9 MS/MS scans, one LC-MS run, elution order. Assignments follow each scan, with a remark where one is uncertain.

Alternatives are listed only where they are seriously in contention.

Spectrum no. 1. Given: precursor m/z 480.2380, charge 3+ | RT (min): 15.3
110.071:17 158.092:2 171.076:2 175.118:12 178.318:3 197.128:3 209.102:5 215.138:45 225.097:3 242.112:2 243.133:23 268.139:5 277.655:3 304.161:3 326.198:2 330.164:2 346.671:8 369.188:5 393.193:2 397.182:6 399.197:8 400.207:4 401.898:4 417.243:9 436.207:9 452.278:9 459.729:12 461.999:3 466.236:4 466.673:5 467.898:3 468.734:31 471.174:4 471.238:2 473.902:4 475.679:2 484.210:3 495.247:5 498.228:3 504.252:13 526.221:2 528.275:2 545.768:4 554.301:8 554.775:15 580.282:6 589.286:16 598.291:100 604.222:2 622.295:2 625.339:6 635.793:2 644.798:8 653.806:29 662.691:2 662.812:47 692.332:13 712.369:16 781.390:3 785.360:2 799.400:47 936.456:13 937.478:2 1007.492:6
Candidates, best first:
  LESTAHSSAHLER via the M+1 peak, 0.90
Modifications: none; Elemental formula: C59H96N20O22; Explained intensity: 81%
Peak identities:
110.071 17 imm. H
158.092 2 y1-NH3
171.076 2 n/a
175.118 12 y1
178.318 3 n/a
197.128 3 n/a
209.102 5 internal AH
215.138 45 a2
225.097 3 internal HS
242.112 2 n/a
243.133 23 b2
268.139 5 n/a
277.655 3 y4(2+)
304.161 3 y2
326.198 2 n/a
330.164 2 b3
346.671 8 n/a
369.188 5 n/a
393.193 2 n/a
397.182 6 internal STAH
399.197 8 y11(3+)
400.207 4 y7(2+)
401.898 4 n/a
417.243 9 y3
436.207 9 n/a
452.278 9 n/a
459.729 12 y8-H2O(2+)
461.999 3 n/a
466.236 4 n/a
466.673 5 n/a
467.898 3 n/a
468.734 31 y8(2+)
471.174 4 n/a
471.238 2 n/a
473.902 4 parent-H2O(3+)
475.679 2 n/a
484.210 3 n/a
495.247 5 y9-H2O(2+)
498.228 3 n/a
504.252 13 y9(2+)
526.221 2 n/a
528.275 2 n/a
545.768 4 y10-H2O(2+)
554.301 8 y4
554.775 15 y10(2+)
580.282 6 n/a
589.286 16 y11-H2O(2+)
598.291 100 y11(2+)
604.222 2 n/a
622.295 2 n/a
625.339 6 y5
635.793 2 n/a
644.798 8 n/a
653.806 29 y12-H2O(2+)
662.691 2 n/a
662.812 47 y12(2+)
692.332 13 n/a
712.369 16 y6
781.390 3 y7-H2O
785.360 2 n/a
799.400 47 y7
936.456 13 y8
937.478 2 n/a
1007.492 6 y9

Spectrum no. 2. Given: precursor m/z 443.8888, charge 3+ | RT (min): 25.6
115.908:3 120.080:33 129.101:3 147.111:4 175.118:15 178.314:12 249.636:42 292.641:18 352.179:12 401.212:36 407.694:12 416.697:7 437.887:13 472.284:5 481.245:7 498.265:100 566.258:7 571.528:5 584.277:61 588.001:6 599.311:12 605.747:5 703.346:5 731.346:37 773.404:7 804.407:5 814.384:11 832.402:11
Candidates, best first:
  PRQSDFTPPER, 0.99
Modifications: none; Elemental formula: C57H88N18O19; Explained intensity: 81%
Peak identities:
115.908 3 n/a
120.080 33 imm. F
129.101 3 n/a
147.111 4 n/a
175.118 15 y1
178.314 12 n/a
249.636 42 y4(2+)
292.641 18 b5(2+)
352.179 12 n/a
401.212 36 y3
407.694 12 b7-H2O(2+)
416.697 7 b7(2+)
437.887 13 parent-H2O(3+)
472.284 5 n/a
481.245 7 n/a
498.265 100 y4
566.258 7 n/a
571.528 5 n/a
584.277 61 b5
588.001 6 n/a
599.311 12 y5
605.747 5 n/a
703.346 5 a6
731.346 37 b6
773.404 7 n/a
804.407 5 n/a
814.384 11 b7-H2O
832.402 11 n/a

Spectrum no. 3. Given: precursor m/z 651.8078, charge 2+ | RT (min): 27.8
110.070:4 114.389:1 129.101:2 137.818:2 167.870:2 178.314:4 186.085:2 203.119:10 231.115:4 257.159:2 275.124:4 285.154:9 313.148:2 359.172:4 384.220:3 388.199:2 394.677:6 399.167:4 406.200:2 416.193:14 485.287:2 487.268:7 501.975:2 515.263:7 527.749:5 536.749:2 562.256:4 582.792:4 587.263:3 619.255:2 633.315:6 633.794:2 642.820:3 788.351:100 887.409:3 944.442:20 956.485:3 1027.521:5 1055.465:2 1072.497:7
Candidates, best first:
  MVQGVPEGEGSGR, 0.90
Modifications: none; Elemental formula: C52H87N17O20S; Explained intensity: 80%
Peak identities:
110.070 4 n/a
114.389 1 n/a
129.101 2 n/a
137.818 2 n/a
167.870 2 n/a
178.314 4 n/a
186.085 2 internal QG
203.119 10 a2
231.115 4 b2
257.159 2 n/a
275.124 4 n/a
285.154 9 internal VQG
313.148 2 n/a
359.172 4 b3
384.220 3 internal VQGV
388.199 2 a4
394.677 6 y8(2+)
399.167 4 b4-NH3
406.200 2 n/a
416.193 14 b4
485.287 2 n/a
487.268 7 a5
501.975 2 n/a
515.263 7 b5
527.749 5 y11-H2O(2+)
536.749 2 y11(2+)
562.256 4 y6
582.792 4 n/a
587.263 3 n/a
619.255 2 n/a
633.315 6 n/a
633.794 2 n/a
642.820 3 n/a
788.351 100 y8
887.409 3 y9
944.442 20 y10
956.485 3 n/a
1027.521 5 n/a
1055.465 2 y11-NH3
1072.497 7 y11

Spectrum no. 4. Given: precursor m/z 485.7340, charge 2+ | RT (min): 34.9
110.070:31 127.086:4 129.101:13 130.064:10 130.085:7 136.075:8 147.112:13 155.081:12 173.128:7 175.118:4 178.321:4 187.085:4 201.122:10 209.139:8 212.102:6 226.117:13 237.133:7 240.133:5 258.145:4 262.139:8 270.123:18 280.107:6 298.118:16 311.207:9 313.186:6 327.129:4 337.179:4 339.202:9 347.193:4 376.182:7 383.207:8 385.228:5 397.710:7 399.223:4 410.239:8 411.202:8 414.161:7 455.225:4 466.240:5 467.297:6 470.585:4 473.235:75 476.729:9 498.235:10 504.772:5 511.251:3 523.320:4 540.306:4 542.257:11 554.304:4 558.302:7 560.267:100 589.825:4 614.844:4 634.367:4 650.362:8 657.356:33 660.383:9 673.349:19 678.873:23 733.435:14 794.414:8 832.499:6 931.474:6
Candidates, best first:
  (pyro)-EWISPNDK, 0.70
Peak identities:
110.070 31 n/a
127.086 4 n/a
129.101 13 y1-H2O
130.064 10 n/a
130.085 7 y1-NH3
136.075 8 n/a
147.112 13 y1
155.081 12 n/a
173.128 7 internal IS-CO
175.118 4 n/a
178.321 4 n/a
187.085 4 n/a
201.122 10 internal IS
209.139 8 n/a
212.102 6 internal PN
226.117 13 n/a
237.133 7 n/a
240.133 5 n/a
258.145 4 n/a
262.139 8 y2
270.123 18 a2
280.107 6 b2-H2O
298.118 16 b2
311.207 9 n/a
313.186 6 n/a
327.129 4 internal PND
337.179 4 y6(2+)
339.202 9 n/a
347.193 4 n/a
376.182 7 y3
383.207 8 a3
385.228 5 n/a
397.710 7 n/a
399.223 4 n/a
410.239 8 n/a
411.202 8 b3
414.161 7 internal SPND
455.225 4 y4-H2O
466.240 5 n/a
467.297 6 n/a
470.585 4 n/a
473.235 75 y4
476.729 9 parent-H2O(2+)
498.235 10 b4
504.772 5 n/a
511.251 3 n/a
523.320 4 n/a
540.306 4 n/a
542.257 11 y5-H2O
554.304 4 n/a
558.302 7 n/a
560.267 100 y5
589.825 4 n/a
614.844 4 n/a
634.367 4 n/a
650.362 8 n/a
657.356 33 n/a
660.383 9 n/a
673.349 19 y6
678.873 23 n/a
733.435 14 n/a
794.414 8 n/a
832.499 6 n/a
931.474 6 n/a

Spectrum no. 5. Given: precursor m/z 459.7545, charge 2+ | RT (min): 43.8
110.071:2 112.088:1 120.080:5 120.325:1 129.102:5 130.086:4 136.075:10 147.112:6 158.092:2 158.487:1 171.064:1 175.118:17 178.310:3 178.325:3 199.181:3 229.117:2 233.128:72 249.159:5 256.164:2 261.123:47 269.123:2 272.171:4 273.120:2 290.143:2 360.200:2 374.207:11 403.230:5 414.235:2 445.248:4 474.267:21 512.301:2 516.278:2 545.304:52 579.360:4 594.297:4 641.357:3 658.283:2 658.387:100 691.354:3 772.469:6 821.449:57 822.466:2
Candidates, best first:
  PYLAAIDR, 0.99
Modifications: none; Elemental formula: C42H67N11O12; Explained intensity: 85%
Peak identities:
110.071 2 n/a
112.088 1 imm. R-NH3
120.080 5 n/a
120.325 1 n/a
129.102 5 n/a
130.086 4 n/a
136.075 10 imm. Y
147.112 6 n/a
158.092 2 y1-NH3
158.487 1 n/a
171.064 1 n/a
175.118 17 y1
178.310 3 n/a
178.325 3 n/a
199.181 3 n/a
229.117 2 internal ID
233.128 72 a2
249.159 5 n/a
256.164 2 internal LAA
261.123 47 b2
269.123 2 n/a
272.171 4 n/a
273.120 2 y2-NH3
290.143 2 y2
360.200 2 n/a
374.207 11 b3
403.230 5 y3
414.235 2 n/a
445.248 4 b4
474.267 21 y4
512.301 2 n/a
516.278 2 b5
545.304 52 y5
579.360 4 n/a
594.297 4 n/a
641.357 3 y6-NH3
658.283 2 n/a
658.387 100 y6
691.354 3 n/a
772.469 6 n/a
821.449 57 y7
822.466 2 n/a

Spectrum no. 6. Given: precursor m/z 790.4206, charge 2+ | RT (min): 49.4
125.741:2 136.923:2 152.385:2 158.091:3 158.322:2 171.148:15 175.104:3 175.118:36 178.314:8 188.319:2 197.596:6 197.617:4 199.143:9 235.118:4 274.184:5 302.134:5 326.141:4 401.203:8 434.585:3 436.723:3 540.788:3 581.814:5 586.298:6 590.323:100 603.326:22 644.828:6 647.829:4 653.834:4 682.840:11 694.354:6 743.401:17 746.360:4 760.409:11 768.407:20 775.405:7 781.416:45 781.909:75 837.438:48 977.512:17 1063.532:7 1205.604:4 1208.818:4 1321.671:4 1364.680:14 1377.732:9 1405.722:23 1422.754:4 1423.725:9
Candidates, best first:
  VVSDVSRPHPMTVR, 0.99
Modifications: none; Elemental formula: C67H114N22O20S; Explained intensity: 83%
Peak identities:
125.741 2 n/a
136.923 2 n/a
152.385 2 n/a
158.091 3 y1-NH3
158.322 2 n/a
171.148 15 a2
175.104 3 n/a
175.118 36 y1
178.314 8 n/a
188.319 2 n/a
197.596 6 n/a
197.617 4 n/a
199.143 9 b2
235.118 4 internal PH
274.184 5 y2
302.134 5 internal VSD
326.141 4 n/a
401.203 8 b4
434.585 3 n/a
436.723 3 n/a
540.788 3 y9(2+)
581.814 5 y10-NH3(2+)
586.298 6 y5-NH3
590.323 100 y10(2+)
603.326 22 y5
644.828 6 b12-H2O(2+)
647.829 4 y11(2+)
653.834 4 b12(2+)
682.840 11 y12-NH3(2+)
694.354 6 b13-H2O(2+)
743.401 17 b7
746.360 4 n/a
760.409 11 n/a
768.407 20 n/a
775.405 7 n/a
781.416 45 parent-H2O(2+)
781.909 75 parent-NH3(2+)
837.438 48 y7
977.512 17 b9
1063.532 7 y9-NH3
1205.604 4 b11
1208.818 4 n/a
1321.671 4 n/a
1364.680 14 y12-NH3
1377.732 9 a13
1405.722 23 b13
1422.754 4 n/a
1423.725 9 n/a

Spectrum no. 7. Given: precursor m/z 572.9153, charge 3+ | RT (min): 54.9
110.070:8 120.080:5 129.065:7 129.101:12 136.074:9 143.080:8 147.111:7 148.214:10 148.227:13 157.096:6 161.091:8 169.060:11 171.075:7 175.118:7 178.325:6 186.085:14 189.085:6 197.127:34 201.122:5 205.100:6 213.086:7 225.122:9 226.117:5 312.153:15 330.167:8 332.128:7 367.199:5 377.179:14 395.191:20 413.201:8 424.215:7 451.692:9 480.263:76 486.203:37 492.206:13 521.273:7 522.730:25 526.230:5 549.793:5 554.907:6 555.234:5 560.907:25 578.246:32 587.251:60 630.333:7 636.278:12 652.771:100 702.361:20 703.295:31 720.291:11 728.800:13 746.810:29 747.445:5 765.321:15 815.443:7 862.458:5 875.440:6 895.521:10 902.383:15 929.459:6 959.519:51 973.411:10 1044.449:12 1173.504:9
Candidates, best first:
  (pyro)-ELSTMEAAHEFC(nem)NK, 0.70
Peak identities:
110.070 8 imm. H
120.080 5 imm. F
129.065 7 n/a
129.101 12 y1-H2O
136.074 9 n/a
143.080 8 internal AA
147.111 7 y1
148.214 10 n/a
148.227 13 n/a
157.096 6 n/a
161.091 8 internal ST-CO
169.060 11 n/a
171.075 7 internal ST-H2O
175.118 7 n/a
178.325 6 n/a
186.085 14 n/a
189.085 6 internal ST
197.127 34 a2
201.122 5 internal LS
205.100 6 n/a
213.086 7 n/a
225.122 9 b2
226.117 5 n/a
312.153 15 b3
330.167 8 n/a
332.128 7 internal MEA
367.199 5 n/a
377.179 14 n/a
395.191 20 b4-H2O
413.201 8 b4
424.215 7 n/a
451.692 9 y6(2+)
480.263 76 n/a
486.203 37 n/a
492.206 13 n/a
521.273 7 n/a
522.730 25 y8(2+)
526.230 5 b5-H2O
549.793 5 n/a
554.907 6 n/a
555.234 5 n/a
560.907 25 n/a
578.246 32 y9-H2O(2+)
587.251 60 y9(2+)
630.333 7 n/a
636.278 12 y4
652.771 100 y10(2+)
702.361 20 n/a
703.295 31 y11(2+)
720.291 11 n/a
728.800 13 b12(2+)
746.810 29 y12(2+)
747.445 5 n/a
765.321 15 y5
815.443 7 n/a
862.458 5 n/a
875.440 6 n/a
895.521 10 n/a
902.383 15 y6
929.459 6 n/a
959.519 51 n/a
973.411 10 y7
1044.449 12 y8
1173.504 9 y9

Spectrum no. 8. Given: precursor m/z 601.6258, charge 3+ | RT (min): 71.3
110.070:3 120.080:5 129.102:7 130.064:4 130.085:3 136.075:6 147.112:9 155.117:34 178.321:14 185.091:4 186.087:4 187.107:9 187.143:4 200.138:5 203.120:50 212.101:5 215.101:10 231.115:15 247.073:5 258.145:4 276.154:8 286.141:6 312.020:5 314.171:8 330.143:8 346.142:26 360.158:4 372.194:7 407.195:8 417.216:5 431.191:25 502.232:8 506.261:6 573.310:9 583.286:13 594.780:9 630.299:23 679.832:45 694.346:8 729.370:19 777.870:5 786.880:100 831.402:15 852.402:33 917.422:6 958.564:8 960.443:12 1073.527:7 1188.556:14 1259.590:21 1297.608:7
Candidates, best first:
  VMDVVADLEHSTVMEK, 0.99
Modifications: none; Elemental formula: C76H127N19O27S2; Explained intensity: 74%
Peak identities:
110.070 3 imm. H
120.080 5 n/a
129.102 7 y1-H2O
130.064 4 n/a
130.085 3 y1-NH3
136.075 6 n/a
147.112 9 y1
155.117 34 n/a
178.321 14 n/a
185.091 4 n/a
186.087 4 n/a
187.107 9 internal DV-CO
187.143 4 n/a
200.138 5 n/a
203.120 50 a2
212.101 5 n/a
215.101 10 internal DV
231.115 15 b2
247.073 5 internal MD
258.145 4 y2-H2O
276.154 8 y2
286.141 6 internal VAD
312.020 5 n/a
314.171 8 internal DVV
330.143 8 n/a
346.142 26 b3
360.158 4 internal VME
372.194 7 n/a
407.195 8 y3
417.216 5 n/a
431.191 25 n/a
502.232 8 n/a
506.261 6 y4
573.310 9 n/a
583.286 13 n/a
594.780 9 y10(2+)
630.299 23 y11(2+)
679.832 45 y12(2+)
694.346 8 y6
729.370 19 y13(2+)
777.870 5 y14-H2O(2+)
786.880 100 y14(2+)
831.402 15 y7
852.402 33 y15(2+)
917.422 6 n/a
958.564 8 n/a
960.443 12 y8
1073.527 7 y9
1188.556 14 y10
1259.590 21 y11
1297.608 7 b12

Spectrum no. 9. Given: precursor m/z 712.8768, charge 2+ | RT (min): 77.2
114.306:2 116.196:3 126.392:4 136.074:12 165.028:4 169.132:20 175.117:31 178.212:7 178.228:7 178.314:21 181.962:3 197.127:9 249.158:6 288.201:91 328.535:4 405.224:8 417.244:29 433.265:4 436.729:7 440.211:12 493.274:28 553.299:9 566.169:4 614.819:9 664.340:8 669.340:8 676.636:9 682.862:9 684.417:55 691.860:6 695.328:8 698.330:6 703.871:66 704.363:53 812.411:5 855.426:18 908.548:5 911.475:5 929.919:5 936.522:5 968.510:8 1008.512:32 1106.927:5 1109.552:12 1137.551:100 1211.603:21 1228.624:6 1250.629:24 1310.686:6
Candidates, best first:
  PVGGELPSRDEIR, 0.99
Modifications: none; Elemental formula: C60H101N19O21; Explained intensity: 73%
Peak identities:
114.306 2 n/a
116.196 3 n/a
126.392 4 n/a
136.074 12 n/a
165.028 4 n/a
169.132 20 a2
175.117 31 y1
178.212 7 n/a
178.228 7 n/a
178.314 21 n/a
181.962 3 n/a
197.127 9 b2
249.158 6 n/a
288.201 91 y2
328.535 4 n/a
405.224 8 n/a
417.244 29 y3
433.265 4 n/a
436.729 7 y7(2+)
440.211 12 b5
493.274 28 y8(2+)
553.299 9 b6
566.169 4 n/a
614.819 9 y11(2+)
664.340 8 y12(2+)
669.340 8 n/a
676.636 9 n/a
682.862 9 n/a
684.417 55 n/a
691.860 6 n/a
695.328 8 n/a
698.330 6 n/a
703.871 66 parent-H2O(2+)
704.363 53 parent-NH3(2+)
812.411 5 n/a
855.426 18 y7-NH3
908.548 5 n/a
911.475 5 n/a
929.919 5 n/a
936.522 5 n/a
968.510 8 y8-NH3
1008.512 32 b10
1106.927 5 n/a
1109.552 12 a11
1137.551 100 b11
1211.603 21 y11-NH3
1228.624 6 y11
1250.629 24 b12
1310.686 6 y12-NH3

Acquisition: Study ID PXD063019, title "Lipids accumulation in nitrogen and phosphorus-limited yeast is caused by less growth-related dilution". The study's record names Yarrowia lipolytica and Rhodotorula toruloides. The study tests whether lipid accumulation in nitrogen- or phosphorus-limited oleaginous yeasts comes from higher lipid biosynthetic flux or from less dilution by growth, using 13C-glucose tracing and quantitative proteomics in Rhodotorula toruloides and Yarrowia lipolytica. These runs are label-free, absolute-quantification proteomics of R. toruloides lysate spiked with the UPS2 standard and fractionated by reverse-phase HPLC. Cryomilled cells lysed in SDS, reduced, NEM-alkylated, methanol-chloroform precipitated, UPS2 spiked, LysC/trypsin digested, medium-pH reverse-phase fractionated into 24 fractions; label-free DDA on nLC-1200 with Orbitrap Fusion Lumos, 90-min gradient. Conditions of this sample: strain: IFO0880; material: cells; method: label-free data-dependent acquisition, Orbitrap Fusion Lumos. The proteins had been digested by trypsin. Fragmentation by HCD.